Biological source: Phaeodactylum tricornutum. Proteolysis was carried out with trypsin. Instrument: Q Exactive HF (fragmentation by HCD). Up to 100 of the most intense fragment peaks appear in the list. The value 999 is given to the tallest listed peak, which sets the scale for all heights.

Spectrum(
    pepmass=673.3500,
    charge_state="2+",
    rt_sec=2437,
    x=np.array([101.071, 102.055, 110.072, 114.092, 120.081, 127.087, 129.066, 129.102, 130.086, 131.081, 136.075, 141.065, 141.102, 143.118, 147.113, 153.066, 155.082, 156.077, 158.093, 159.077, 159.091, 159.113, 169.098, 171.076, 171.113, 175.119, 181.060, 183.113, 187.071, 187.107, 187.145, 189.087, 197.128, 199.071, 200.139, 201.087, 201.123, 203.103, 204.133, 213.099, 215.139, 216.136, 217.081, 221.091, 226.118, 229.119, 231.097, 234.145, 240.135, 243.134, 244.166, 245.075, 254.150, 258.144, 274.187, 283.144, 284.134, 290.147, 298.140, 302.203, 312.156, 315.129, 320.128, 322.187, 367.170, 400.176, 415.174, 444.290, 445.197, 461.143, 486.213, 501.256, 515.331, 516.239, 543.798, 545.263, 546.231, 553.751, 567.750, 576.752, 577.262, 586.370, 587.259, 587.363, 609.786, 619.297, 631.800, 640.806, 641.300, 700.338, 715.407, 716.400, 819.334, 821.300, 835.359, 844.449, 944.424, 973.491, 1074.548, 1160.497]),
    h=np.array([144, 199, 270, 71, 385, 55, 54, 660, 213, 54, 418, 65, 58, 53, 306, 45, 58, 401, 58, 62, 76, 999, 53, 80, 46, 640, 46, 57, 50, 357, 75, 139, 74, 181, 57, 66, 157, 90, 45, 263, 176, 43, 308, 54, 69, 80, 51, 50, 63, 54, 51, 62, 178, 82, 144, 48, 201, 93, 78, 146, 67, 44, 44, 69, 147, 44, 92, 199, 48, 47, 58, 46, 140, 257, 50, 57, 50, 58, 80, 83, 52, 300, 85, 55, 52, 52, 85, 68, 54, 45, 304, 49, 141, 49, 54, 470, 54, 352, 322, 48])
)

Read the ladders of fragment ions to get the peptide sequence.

Neutral precursor mass: 1344.685 Da, from m/z 673.3500 at charge 2+.

y fragments, read from the C-terminus, starting with one water and one proton (19.018):
y1 175.119: +156.101 = R
y2 274.187: +99.068 = V
y4 444.290: +170.103 = tentatively A + V, or G + L/I, order unknown
y5 515.331: +71.041 = A
y6 586.370: +71.039 = A
y7 715.407: +129.037 = E
y8 844.449: +129.042 = E
y9 973.491: +129.042 = E
y10 1074.548: +101.057 = T
End of the y ladder to MH+: 271.14 = tentatively D + R, order unknown

Putting the steps together: [271.14 Da]TEEEAA[170.103 Da]VR. This is not a full sequence.

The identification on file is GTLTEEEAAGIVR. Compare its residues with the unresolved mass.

271.14 = GTL (calculated 271.153)
170.103 = GI (calculated 170.106)
Its calculated mass is 1344.689 Da, and the precursor gives 1344.685.

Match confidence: high
Annotated peaks:
y(1)+: 175.12
y(8)+: 844.45
y(9)+: 973.49
y(10)+: 1074.55
y(7)+: 715.41
y(6)+: 586.37
y(4)+: 444.29
imm(E): 102.06
b(3)-H2O+: 254.15
y(2)+: 274.19
y(5)+: 515.33
b(2)-H2O+: 141.07
b(2)+: 159.08
y(1)-NH3+: 158.09
a(2)+: 131.08
a(3)+: 244.17